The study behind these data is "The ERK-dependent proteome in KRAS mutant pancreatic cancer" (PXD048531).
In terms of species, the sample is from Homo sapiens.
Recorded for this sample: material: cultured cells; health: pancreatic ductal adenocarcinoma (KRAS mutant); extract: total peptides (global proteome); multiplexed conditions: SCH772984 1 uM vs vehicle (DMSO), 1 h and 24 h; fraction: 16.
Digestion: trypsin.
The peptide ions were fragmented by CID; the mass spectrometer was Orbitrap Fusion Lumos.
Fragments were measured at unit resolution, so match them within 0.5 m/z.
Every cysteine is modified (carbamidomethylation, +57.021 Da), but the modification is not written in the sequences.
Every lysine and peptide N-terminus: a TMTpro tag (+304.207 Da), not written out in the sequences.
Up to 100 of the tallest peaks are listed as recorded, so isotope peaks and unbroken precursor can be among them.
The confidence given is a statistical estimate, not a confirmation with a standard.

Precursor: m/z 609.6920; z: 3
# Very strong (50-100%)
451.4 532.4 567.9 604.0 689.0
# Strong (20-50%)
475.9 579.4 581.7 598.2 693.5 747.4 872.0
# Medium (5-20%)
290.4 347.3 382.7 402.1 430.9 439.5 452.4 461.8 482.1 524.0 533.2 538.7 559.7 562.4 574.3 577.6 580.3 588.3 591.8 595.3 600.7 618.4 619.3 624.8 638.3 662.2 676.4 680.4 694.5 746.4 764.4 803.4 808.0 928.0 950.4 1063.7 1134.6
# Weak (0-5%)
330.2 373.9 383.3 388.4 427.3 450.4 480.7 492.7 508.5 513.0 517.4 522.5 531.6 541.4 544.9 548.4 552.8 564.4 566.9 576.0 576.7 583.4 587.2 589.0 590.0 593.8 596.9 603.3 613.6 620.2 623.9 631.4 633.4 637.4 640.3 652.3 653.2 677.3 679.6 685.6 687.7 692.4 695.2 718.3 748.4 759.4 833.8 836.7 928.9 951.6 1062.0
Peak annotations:
y3²⁺: 347.3
y1: 451.4
y1 iso1: 452.4
b6²⁺: 475.9
b7²⁺: 532.4
b8²⁺: 567.9
y2: 579.4
y2 iso1: 580.3
precursor-H2O³⁺: 604.0
b3: 618.4
y3-NH3: 676.4
y3-NH3 iso1: 677.3
b10²⁺: 689.0
y3: 693.5
y3 iso1: 694.5
y4-NH3: 747.4
y4-NH3 iso1: 748.4
y4: 764.4
b6: 950.4
b6 iso1: 951.6
b7: 1063.7
b8: 1134.6
Top candidate: ELAQGFLANQK
Match probability: 99%
Modified residues: only the fixed ones
Chemical formula: C70[13C]14H137N17[15N]4O23
Theoretical neutral mass: 1826.0547 Da
Explained intensity: 60%
Backbone bonds with an ion: 6 of 10
From protein: RB1-inducible coiled-coil protein 1 (RB1CC1, Q8TDY2)
Residues: 388-398